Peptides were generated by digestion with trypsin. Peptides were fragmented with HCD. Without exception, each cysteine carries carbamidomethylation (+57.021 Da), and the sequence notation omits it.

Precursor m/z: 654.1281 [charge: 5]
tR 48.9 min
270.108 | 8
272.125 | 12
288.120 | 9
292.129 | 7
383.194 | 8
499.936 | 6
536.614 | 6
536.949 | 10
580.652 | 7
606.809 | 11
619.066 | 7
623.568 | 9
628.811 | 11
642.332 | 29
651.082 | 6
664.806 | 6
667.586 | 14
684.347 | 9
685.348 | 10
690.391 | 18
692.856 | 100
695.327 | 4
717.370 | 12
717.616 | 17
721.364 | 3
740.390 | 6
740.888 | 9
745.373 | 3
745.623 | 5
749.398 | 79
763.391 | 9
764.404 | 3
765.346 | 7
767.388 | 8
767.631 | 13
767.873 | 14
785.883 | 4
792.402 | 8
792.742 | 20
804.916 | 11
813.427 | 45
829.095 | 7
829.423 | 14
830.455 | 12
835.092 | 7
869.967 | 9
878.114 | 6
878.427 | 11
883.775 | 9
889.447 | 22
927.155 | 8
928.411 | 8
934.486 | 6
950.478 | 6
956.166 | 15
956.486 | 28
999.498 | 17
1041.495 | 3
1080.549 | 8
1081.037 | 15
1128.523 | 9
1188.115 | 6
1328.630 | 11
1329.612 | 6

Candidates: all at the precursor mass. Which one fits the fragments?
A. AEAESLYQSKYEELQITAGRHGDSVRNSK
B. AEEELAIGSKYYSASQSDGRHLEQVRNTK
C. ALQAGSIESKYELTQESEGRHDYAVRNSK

Answer: A
Match counts for b and y ions: 19 for A, 0 for B and 0 for C.

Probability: 0.99
Labelled peaks:
ion	m/z
y(13)++	692.856
y(14)++	749.398
y(15)++	813.427
y(12)++	642.332
y(23)+++	889.447
y(21)+++ isotope	792.742
y(6)+	690.391
y(9)+	999.498
y(25)+++	956.166
b(3)+	272.125
y(15)-NH3++	804.916
y(11)++	606.809
internal AES	288.120
y(16)++	869.967
y(13)-NH3++	684.347
y(20)+++	763.391
y(14)-NH3++	740.888
internal AES-H2O	270.108
y(21)+++	792.402
y(19)++	1080.549
y(24)+++	927.155
internal YQ	292.129
y(22)+++	835.092
y(14)-H2O++	740.390
y(21)++	1188.115
y(17)++	934.486
y(14)+++	499.936